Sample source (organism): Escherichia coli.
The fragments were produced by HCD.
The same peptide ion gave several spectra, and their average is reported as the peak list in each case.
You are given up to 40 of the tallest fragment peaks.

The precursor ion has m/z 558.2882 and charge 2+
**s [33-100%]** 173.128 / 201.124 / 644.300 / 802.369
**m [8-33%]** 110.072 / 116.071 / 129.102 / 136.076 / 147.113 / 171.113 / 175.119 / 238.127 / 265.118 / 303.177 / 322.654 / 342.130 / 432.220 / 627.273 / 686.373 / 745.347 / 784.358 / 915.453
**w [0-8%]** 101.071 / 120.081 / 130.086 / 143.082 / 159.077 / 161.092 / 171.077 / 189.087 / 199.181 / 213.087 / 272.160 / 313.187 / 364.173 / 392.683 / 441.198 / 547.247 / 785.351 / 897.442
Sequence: SLIGTPDEQR
Match probability: 0.99
Competing matches: nothing close
Formula: C46H78N14O18 | Calculated mass: 1114.5619 Da | Share of listed intensity explained: 75% | Backbone bonds with an ion: 8 of 9 | Protein: S-ribosylhomocysteine lyase (luxS, P45578) | Location: 90-99
Annotation: 101.071 = Imm-Q | 159.077 = int GT | 171.113 = int IG | 173.128 = a2 | 175.119 = y1 | 201.124 = b2 | 213.087 = int PD | 272.160 = int IGT | 303.177 = y2 | 322.654 = y5²⁺ | 342.130 = int PDE | 364.173 = y6-H2O²⁺ | 392.683 = y7-H2O²⁺ | 432.220 = y3 | 547.247 = y4 | 627.273 = y5-NH3 | 644.300 = y5 | 745.347 = y6 | 784.358 = y7-H2O | 785.351 = y7-H2O isotope | 802.369 = y7 | 897.442 = y8-H2O | 915.453 = y8